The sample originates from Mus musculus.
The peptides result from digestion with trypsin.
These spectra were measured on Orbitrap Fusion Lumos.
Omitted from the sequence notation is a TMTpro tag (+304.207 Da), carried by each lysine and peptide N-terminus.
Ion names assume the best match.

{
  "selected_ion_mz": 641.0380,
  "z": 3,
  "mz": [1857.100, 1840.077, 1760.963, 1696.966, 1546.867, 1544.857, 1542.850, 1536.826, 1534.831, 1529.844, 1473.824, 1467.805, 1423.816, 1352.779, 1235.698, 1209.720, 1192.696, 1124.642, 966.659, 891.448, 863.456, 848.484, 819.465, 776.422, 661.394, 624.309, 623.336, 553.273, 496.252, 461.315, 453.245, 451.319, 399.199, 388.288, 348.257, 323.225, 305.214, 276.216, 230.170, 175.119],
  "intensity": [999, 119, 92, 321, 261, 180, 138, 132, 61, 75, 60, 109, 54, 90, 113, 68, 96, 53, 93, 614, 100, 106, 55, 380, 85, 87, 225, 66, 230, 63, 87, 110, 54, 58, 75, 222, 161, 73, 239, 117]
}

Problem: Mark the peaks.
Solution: y1 +K at 451.319, b1 +R at 461.315, b3 +AE at 661.394, b4 +D at 776.422, b5 +D at 891.448, y3-CH4SO at 966.659, a5 at 863.456, intact tag at 305.214

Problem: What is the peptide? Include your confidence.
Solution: RAEDDM[Oxidation]KK
Confidence: secure, 98%

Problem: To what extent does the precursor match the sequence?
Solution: The m/z should be 641.0380 in theory, so the error is +0.1 ppm.

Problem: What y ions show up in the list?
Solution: y1.

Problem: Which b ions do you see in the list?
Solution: b1, b3, b4 and b5.

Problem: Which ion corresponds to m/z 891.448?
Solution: The signal at m/z 891.448 is annotated b5: the first 5 residues (RAEDD), charge 1+.